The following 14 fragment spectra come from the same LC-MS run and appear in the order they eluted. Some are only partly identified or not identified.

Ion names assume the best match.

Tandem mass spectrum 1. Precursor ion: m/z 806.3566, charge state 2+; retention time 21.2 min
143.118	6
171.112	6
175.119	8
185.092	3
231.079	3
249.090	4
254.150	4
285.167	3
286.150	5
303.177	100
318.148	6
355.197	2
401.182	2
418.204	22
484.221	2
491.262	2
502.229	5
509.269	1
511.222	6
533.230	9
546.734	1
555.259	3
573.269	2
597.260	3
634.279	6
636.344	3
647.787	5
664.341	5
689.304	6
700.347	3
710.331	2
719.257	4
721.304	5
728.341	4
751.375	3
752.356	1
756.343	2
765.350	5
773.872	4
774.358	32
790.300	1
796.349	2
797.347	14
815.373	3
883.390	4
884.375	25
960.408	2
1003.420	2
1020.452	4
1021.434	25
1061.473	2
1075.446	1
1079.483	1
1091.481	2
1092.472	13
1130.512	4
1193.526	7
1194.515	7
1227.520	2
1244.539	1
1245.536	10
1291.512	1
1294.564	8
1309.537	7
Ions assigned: [(175.12, "y1"), (303.18, "y2"), (418.20, "y3"), (533.23, "y4"), (634.28, "y5"), (797.35, "y6"), (884.38, "y7"), (1021.43, "y8"), (511.22, "y8++"), (1092.47, "y9"), (546.73, "y9++"), (1193.53, "y10"), (597.26, "y10++"), (1294.56, "y11"), (647.79, "y11++"), (721.30, "y12++"), (171.11, "b2"), (318.15, "b3"), (728.34, "b7"), (815.37, "b8"), (1079.48, "b10"), (1194.52, "b11"), (1309.54, "b12"), (285.17, "y2-H2O"), (286.15, "y2-NH3"), (1003.42, "y8-H2O"), (1075.45, "y9-NH3"), (689.30, "y12-CH4SO++"), (254.15, "b3-CH4SO"), (355.20, "b4-CH4SO"), (401.18, "b4-H2O"), (502.23, "b5-H2O"), (573.27, "b6-H2O"), (664.34, "b7-CH4SO"), (710.33, "b7-H2O"), (751.38, "b8-CH4SO"), (1061.47, "b10-H2O"), (1130.51, "b11-CH4SO"), (1245.54, "b12-CH4SO"), (143.12, "a2"), (700.35, "a7"), (774.36, "prec-CH4SO++"), (231.08, "int. M(+15.99)T-H2O"), (249.09, "int. M(+15.99)T")]
First choice: GLM(+15.99)TTAHSYTN(+0.98)DQR
Assignment confidence: firm
Calculated mass: 1610.6995 Da
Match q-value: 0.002

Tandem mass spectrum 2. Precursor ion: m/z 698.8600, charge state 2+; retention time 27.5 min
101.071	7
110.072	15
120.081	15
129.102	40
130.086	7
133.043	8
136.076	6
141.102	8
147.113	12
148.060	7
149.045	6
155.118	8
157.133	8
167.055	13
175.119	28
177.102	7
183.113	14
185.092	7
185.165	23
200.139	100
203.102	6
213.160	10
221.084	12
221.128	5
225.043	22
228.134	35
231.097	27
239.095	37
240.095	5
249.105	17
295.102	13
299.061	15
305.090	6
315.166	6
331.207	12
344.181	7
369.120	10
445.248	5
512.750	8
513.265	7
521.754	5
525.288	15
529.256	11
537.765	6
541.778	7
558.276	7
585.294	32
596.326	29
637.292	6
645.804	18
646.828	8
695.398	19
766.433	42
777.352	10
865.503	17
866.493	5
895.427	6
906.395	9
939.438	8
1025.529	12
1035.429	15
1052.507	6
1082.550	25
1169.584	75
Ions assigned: [(175.12, "y1"), (331.21, "y3"), (525.29, "y4"), (596.33, "y5"), (695.40, "y6"), (766.43, "y7"), (865.50, "y8"), (1025.53, "y9"), (513.27, "y9++"), (1082.55, "y10"), (541.78, "y10++"), (1169.58, "y11"), (585.29, "y11++"), (228.13, "b2"), (315.17, "b3"), (200.14, "a2"), (305.09, "int. SGC(+57.02)"), (110.07, "imm(H)"), (133.04, "imm(C(cam))")]
First choice: NISGC(+57.02)VAVAH(+57.02)GVR
Assignment confidence: fair

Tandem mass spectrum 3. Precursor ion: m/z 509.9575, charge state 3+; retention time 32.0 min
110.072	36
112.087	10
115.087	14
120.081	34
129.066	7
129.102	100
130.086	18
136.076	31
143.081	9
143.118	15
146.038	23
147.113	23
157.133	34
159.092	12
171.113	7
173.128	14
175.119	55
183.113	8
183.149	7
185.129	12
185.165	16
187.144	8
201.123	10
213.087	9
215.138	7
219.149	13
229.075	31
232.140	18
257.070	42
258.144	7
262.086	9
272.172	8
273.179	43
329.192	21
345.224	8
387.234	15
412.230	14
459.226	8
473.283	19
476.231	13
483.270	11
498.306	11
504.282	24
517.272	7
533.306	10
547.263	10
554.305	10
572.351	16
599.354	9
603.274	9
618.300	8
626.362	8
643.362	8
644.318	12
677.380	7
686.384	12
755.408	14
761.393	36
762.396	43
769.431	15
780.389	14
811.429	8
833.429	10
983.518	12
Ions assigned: [(175.12, "y1"), (273.18, "y4++"), (387.23, "y6++"), (686.38, "y11++"), (498.31, "b4"), (626.36, "b5"), (755.41, "b6"), (983.52, "b8"), (677.38, "b11++"), (643.36, "y5-NH3"), (504.28, "prec-NH3+++"), (112.09, "imm(R-NH3)")]
First choice: RIVQ(+0.98)QEIDTIRR
Assignment confidence: good
Other contenders: RIVQQ(+0.98)EIDTIRR - speculative
Positional isomers that this scan does not fully resolve.
Calculated mass: 1526.8529 Da
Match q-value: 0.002

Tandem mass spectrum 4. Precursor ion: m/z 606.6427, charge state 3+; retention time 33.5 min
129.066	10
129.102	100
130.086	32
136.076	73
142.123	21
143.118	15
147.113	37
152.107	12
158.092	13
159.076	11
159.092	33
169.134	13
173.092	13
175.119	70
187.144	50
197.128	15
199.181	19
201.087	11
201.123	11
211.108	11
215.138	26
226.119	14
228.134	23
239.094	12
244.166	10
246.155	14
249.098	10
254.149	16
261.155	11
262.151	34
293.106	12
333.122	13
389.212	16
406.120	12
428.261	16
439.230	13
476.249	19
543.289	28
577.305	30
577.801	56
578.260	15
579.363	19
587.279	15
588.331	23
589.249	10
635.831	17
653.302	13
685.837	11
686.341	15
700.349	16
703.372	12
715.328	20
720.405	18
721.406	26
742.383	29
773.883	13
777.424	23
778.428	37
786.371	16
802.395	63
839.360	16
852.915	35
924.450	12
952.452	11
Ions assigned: [(147.11, "y1"), (389.21, "y4"), (476.25, "y5"), (703.37, "y7"), (635.83, "y12++"), (700.35, "y13++"), (773.88, "y14++"), (802.40, "y15++"), (852.92, "y16++"), (215.14, "b2"), (129.10, "y1-H2O"), (130.09, "y1-NH3"), (686.34, "y7-NH3"), (197.13, "b2-H2O"), (254.15, "b3-H2O"), (187.14, "a2"), (244.17, "a3")]
First choice: LTGFEN(+0.98)RQPANLSGGQK
Assignment confidence: fair
Other contenders: LTGFENRQ(+0.98)PANLSGGQK - speculative
Positional isomers that this scan does not fully resolve.

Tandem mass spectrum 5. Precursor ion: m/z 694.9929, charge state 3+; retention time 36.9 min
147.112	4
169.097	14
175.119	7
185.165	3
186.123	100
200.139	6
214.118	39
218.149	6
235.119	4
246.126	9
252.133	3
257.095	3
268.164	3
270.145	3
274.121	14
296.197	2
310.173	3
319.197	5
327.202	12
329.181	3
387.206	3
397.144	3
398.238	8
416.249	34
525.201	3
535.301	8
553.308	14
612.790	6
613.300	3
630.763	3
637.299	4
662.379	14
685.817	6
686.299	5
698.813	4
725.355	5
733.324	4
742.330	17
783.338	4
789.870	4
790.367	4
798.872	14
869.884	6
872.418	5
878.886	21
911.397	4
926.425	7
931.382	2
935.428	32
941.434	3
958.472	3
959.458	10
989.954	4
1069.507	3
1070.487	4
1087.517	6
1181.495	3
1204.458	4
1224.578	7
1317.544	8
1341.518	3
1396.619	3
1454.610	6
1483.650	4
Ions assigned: [(147.11, "y1"), (218.15, "y2"), (319.20, "y3"), (416.25, "y4"), (553.31, "y5"), (725.36, "y7"), (872.42, "y8"), (959.46, "y9"), (1087.52, "y10"), (1224.58, "y11"), (612.79, "y11++"), (1396.62, "y13"), (698.81, "y13++"), (1483.65, "y14"), (742.33, "y14++"), (798.87, "y15++"), (878.89, "y16++"), (935.43, "y17++"), (214.12, "b2"), (327.20, "b3"), (200.14, "y2-H2O"), (398.24, "y4-H2O"), (535.30, "y5-H2O"), (1069.51, "y10-H2O"), (1070.49, "y10-NH3"), (733.32, "y14-H2O++"), (789.87, "y15-H2O++"), (869.88, "y16-H2O++"), (926.43, "y17-H2O++"), (310.17, "b3-NH3"), (186.12, "a2"), (235.12, "int. HP"), (246.13, "int. LC(+57.02)-CO"), (252.13, "int. PTA-H2O"), (270.15, "int. PTA"), (274.12, "int. LC(+57.02)"), (387.21, "int. LC(+57.02)L"), (397.14, "int. SGDH"), (790.37, "y15-H2O++ isotope")]
First choice: NVLC(+57.02)LSGDHQSFGN(+0.98)HPTAK
Assignment confidence: firm
Calculated mass: 2081.9589 Da
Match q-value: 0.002

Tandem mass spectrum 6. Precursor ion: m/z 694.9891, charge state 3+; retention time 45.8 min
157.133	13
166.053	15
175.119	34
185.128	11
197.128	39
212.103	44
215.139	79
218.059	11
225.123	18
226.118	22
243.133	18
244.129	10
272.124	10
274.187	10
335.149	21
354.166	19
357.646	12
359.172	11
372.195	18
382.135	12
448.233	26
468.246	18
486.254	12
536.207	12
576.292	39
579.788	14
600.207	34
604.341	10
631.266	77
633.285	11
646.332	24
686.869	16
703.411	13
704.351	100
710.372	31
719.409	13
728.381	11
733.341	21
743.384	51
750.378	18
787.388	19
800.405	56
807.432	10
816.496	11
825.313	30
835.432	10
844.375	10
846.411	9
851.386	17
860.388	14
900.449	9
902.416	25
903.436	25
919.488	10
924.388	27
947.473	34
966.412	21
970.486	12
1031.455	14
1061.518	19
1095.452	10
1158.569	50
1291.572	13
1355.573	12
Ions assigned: [(175.12, "y1"), (646.33, "y6"), (743.38, "y7"), (372.20, "y7++"), (800.41, "y8"), (947.47, "y9"), (1061.52, "y10"), (1158.57, "y11"), (579.79, "y11++"), (600.21, "b5"), (825.31, "b7"), (924.39, "b8"), (536.21, "b5-CH4SO"), (860.39, "b8-CH4SO"), (359.17, "int. PNF"), (382.14, "int. HED")]
First choice: AM(+15.99)HEDPQVPNFGPPGYGPR at M+1
Assignment confidence: good
Other contenders: AMH(+15.99)EDPQVPNFGPPGYGPR at M+1 - speculative
Positional isomers that this scan does not fully resolve.
Calculated mass: 2080.9425 Da
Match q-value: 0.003

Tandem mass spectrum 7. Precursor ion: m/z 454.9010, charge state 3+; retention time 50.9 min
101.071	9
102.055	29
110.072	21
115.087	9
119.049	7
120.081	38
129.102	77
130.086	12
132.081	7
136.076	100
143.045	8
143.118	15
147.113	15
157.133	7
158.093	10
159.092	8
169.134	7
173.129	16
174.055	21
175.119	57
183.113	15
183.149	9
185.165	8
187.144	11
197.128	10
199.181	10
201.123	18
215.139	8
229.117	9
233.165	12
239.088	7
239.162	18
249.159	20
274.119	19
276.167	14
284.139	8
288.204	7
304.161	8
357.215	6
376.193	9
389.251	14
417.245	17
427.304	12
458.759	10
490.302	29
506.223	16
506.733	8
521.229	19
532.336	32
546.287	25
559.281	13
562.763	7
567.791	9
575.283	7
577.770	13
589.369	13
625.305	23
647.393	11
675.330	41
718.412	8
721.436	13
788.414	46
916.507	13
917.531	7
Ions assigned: [(175.12, "y1"), (304.16, "y2"), (417.25, "y3"), (546.29, "y4"), (675.33, "y5"), (788.41, "y6"), (916.51, "y7"), (458.76, "y7++"), (567.79, "y8++"), (625.31, "y9++"), (229.12, "b2"), (575.28, "b4"), (158.09, "y1-NH3"), (559.28, "y8-NH3++"), (201.12, "a2"), (102.06, "imm(E)"), (159.09, "imm(W)")]
First choice: LDW(+31.99)KLEELER
Assignment confidence: good
Calculated mass: 1361.6827 Da
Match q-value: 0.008

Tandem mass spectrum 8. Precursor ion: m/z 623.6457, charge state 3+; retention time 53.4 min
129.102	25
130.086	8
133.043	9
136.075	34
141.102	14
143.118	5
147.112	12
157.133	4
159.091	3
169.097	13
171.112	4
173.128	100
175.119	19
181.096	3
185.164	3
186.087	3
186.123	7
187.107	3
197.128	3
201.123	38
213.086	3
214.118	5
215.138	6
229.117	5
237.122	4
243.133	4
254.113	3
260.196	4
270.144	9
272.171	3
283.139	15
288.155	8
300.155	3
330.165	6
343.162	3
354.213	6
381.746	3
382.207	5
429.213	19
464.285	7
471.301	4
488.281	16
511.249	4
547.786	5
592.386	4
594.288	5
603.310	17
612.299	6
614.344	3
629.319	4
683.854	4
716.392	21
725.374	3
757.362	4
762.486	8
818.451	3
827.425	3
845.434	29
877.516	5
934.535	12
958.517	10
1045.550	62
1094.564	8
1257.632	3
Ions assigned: [(147.11, "y1"), (260.20, "y2"), (464.29, "y4"), (592.39, "y5"), (762.49, "y7"), (381.75, "y7++"), (877.52, "y8"), (934.54, "y9"), (1094.56, "y10"), (547.79, "y10++"), (1257.63, "y11"), (629.32, "y11++"), (169.10, "b2"), (283.14, "b3"), (382.21, "b4"), (511.25, "b5"), (612.30, "b6"), (129.10, "y1-H2O"), (130.09, "y1-NH3"), (594.29, "b6-H2O"), (141.10, "a2"), (354.21, "a4"), (330.17, "int. VET"), (343.16, "int. NVE"), (133.04, "imm(C(cam))"), (136.08, "imm(Y)")]
First choice: PANVETYC(+57.02)GDGLKGFLK
Assignment confidence: firm
Calculated mass: 1867.9138 Da
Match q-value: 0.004

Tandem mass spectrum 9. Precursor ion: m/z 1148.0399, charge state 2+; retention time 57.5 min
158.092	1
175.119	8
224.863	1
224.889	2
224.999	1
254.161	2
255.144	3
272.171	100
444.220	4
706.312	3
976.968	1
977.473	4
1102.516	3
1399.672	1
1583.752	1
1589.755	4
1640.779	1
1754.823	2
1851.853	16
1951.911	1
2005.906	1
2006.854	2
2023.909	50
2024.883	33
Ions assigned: [(175.12, "y1"), (272.17, "y2"), (444.22, "y4"), (706.31, "y6"), (1589.76, "b14"), (1851.85, "b16"), (2023.91, "b18"), (158.09, "y1-NH3"), (254.16, "y2-H2O"), (255.14, "y2-NH3"), (2005.91, "b18-H2O"), (2006.85, "b18-NH3")]
First choice: GILGYC(+57.02)EEPLVSRDFN(+0.98)GDPR
Assignment confidence: tentative

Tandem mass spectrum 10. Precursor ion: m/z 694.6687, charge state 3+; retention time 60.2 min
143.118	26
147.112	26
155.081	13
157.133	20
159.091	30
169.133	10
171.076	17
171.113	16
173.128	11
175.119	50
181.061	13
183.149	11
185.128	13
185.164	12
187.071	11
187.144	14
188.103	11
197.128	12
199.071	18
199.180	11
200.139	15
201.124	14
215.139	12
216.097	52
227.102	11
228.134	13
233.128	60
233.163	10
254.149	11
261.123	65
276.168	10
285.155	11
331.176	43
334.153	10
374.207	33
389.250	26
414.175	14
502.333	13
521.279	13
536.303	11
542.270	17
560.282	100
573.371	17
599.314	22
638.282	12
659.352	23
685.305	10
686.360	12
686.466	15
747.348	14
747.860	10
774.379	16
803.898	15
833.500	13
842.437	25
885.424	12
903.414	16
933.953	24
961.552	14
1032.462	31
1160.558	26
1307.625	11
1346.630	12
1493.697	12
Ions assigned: [(147.11, "y1"), (560.28, "y5"), (659.35, "y6"), (774.38, "y7"), (903.41, "y8"), (1032.46, "y9"), (1160.56, "y10"), (1346.63, "y11"), (1493.70, "y12"), (747.35, "y12++"), (803.90, "y13++"), (885.42, "y14++"), (933.95, "y15++"), (216.10, "b2"), (331.18, "y2-H2O"), (199.07, "b2-NH3"), (188.10, "a2"), (285.16, "a3"), (254.15, "int. VPG"), (374.21, "int. PYI"), (414.18, "int. PGGW(+15.99)"), (521.28, "int. PYIF"), (159.09, "imm(W)")]
First choice: TNPYIFWKEEDVPGGW(+15.99)K
Assignment confidence: tentative
Other contenders: TNPYIFWKEEDVP(+15.99)GGWK - speculative
Positional isomers that this scan does not fully resolve.

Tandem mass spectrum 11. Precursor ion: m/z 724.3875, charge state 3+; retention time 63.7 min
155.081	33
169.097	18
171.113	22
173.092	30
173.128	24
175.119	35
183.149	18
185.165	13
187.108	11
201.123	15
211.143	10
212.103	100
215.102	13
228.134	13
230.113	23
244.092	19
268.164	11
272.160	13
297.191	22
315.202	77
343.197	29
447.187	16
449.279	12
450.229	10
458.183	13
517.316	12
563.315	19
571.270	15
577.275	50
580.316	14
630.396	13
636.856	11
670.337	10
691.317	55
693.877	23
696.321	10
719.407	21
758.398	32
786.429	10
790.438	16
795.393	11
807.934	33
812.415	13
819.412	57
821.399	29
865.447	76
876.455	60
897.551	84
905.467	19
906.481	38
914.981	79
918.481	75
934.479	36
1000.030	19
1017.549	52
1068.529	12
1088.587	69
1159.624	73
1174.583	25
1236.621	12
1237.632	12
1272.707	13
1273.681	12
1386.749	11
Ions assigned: [(175.12, "y1"), (577.28, "y5"), (691.32, "y6"), (819.41, "y7"), (918.48, "y8"), (1017.55, "y9"), (1088.59, "y10"), (1159.62, "y11"), (580.32, "y11++"), (1272.71, "y12"), (636.86, "y12++"), (1386.75, "y13"), (693.88, "y13++"), (758.40, "y14++"), (807.93, "y15++"), (865.45, "y16++"), (914.98, "y17++"), (1000.03, "y19++"), (173.09, "b2"), (230.11, "b3"), (343.20, "b4"), (155.08, "b2-H2O"), (212.10, "b3-H2O"), (315.20, "a4"), (169.10, "int. PA"), (171.11, "int. GI"), (187.11, "int. VD-CO"), (215.10, "int. VD"), (228.13, "int. NL"), (244.09, "int. EN"), (272.16, "int. TGI")]
First choice: ATGIVDVENLAAVVKNPAAM(+31.99)R
Assignment confidence: good
Calculated mass: 2170.1416 Da
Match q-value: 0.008

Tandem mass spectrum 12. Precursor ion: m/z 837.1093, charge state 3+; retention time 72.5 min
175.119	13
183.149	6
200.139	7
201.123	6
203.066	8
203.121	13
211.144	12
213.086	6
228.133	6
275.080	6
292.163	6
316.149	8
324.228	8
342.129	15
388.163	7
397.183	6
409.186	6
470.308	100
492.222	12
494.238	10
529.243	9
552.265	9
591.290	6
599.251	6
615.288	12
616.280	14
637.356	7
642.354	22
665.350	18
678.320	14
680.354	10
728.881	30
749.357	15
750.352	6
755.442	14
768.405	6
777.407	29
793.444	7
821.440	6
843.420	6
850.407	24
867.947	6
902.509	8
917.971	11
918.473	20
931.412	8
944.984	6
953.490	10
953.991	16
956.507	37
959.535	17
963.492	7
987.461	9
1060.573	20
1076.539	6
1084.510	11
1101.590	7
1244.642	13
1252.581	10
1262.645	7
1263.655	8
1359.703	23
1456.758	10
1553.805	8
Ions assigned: [(175.12, "y1"), (470.31, "y4"), (642.35, "y6"), (755.44, "y7"), (902.51, "y8"), (959.54, "y9"), (1060.57, "y10"), (1262.65, "y11"), (1359.70, "y12"), (680.35, "y12++"), (1456.76, "y13"), (728.88, "y13++"), (1553.81, "y14"), (777.41, "y14++"), (292.16, "b2"), (843.42, "b7"), (956.51, "b8"), (1244.64, "y11-H2O"), (768.41, "y14-H2O++"), (953.99, "b17-H2O++"), (183.15, "int. PL-CO"), (211.14, "int. PL"), (213.09, "int. PD"), (324.23, "int. PLL"), (342.13, "int. PDE"), (397.18, "int. PPW(+15.99)"), (494.24, "int. PPPW(+15.99)"), (552.27, "int. PDEPL"), (665.35, "int. PDEPLL"), (1263.66, "y11 isotope")]
First choice: YKPDEPLLPPPW(+15.99)TGFIGDPVVR
Assignment confidence: fair

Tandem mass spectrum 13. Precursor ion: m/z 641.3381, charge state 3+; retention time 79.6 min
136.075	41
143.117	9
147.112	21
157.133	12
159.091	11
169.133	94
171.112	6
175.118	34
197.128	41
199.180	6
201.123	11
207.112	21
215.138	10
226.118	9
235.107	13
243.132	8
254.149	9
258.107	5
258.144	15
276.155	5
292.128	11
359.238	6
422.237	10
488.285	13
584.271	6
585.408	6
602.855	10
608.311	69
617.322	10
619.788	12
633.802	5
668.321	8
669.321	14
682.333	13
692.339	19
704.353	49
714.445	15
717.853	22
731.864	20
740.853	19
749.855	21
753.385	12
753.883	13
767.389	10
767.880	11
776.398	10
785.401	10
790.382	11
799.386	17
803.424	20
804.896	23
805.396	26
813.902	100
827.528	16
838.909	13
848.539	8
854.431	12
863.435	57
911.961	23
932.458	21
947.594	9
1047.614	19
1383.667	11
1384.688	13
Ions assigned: [(147.11, "y1"), (276.16, "y2"), (1383.67, "y12"), (692.34, "y12++"), (785.40, "y14++"), (813.90, "y15++"), (863.44, "y16++"), (911.96, "y17++"), (608.31, "y17+++"), (197.13, "b2"), (258.14, "y2-H2O"), (776.40, "y14-H2O++"), (804.90, "y15-H2O++"), (805.40, "y15-NH3++"), (854.43, "y16-H2O++"), (422.24, "b5-H2O"), (169.13, "a2"), (215.14, "int. IE-CO"), (243.13, "int. IE"), (254.15, "int. PVG"), (292.13, "int. YQ"), (136.08, "imm(Y)")]
First choice: VPVGSVPIYQAAIEAIEK plus a potassium ion in place of a proton (+37.956 Da), site not determined
Assignment confidence: speculative

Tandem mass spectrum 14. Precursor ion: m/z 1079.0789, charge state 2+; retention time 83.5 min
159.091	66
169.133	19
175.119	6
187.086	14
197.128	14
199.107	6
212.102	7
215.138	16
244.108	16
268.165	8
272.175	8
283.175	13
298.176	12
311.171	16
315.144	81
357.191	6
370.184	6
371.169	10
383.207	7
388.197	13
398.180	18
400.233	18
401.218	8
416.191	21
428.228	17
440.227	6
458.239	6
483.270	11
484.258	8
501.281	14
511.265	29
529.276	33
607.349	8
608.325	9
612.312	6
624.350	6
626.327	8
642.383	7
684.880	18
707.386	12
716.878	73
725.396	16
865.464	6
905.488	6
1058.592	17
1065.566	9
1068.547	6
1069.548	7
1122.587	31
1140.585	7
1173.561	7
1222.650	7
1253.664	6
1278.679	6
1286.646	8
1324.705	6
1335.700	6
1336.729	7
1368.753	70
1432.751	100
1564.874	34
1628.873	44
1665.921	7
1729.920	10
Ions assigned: [(607.35, "y5"), (1065.57, "y9"), (1122.59, "y10"), (1278.68, "y12"), (1335.70, "y13"), (1432.75, "y14"), (716.88, "y14++"), (1628.87, "y16"), (1729.92, "y17"), (865.46, "y17++"), (315.14, "b3"), (428.23, "b4"), (529.28, "b5"), (626.33, "b6"), (725.40, "b7"), (1058.59, "y10-CH4SO"), (1368.75, "y14-CH4SO"), (684.88, "y14-CH4SO++"), (1564.87, "y16-CH4SO"), (1665.92, "y17-CH4SO"), (511.27, "b5-H2O"), (707.39, "b7-H2O"), (400.23, "a4"), (501.28, "a5"), (169.13, "int. PV-CO"), (197.13, "int. PV"), (199.11, "int. TP"), (212.10, "int. PGG"), (215.14, "int. IT"), (244.11, "int. GW"), (298.18, "int. TPV"), (311.17, "int. VPGG"), (357.19, "int. GWI"), (383.21, "int. WIT-H2O"), (401.22, "int. WIT"), (458.24, "int. GWIT"), (159.09, "imm(W)")]
First choice: AGWITPVPGGVGPM(+15.99)TIAM(+31.99)LLK
Assignment confidence: good
Calculated mass: 2156.1374 Da
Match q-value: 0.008

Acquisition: Material from Moorella thermoacetica ATCC 39073 was analysed. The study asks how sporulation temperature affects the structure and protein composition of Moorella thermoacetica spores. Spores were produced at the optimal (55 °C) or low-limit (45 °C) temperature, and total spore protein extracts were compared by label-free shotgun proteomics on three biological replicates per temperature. Sample conditions: strain: ATCC 39073; material: spores; treatment: sporulation at 55 °C; medium: meat liver agar; extract: total spore protein extract. Protein digestion was performed with trypsin. The instrument was Exactive Plus, and the fragmentation method was HCD.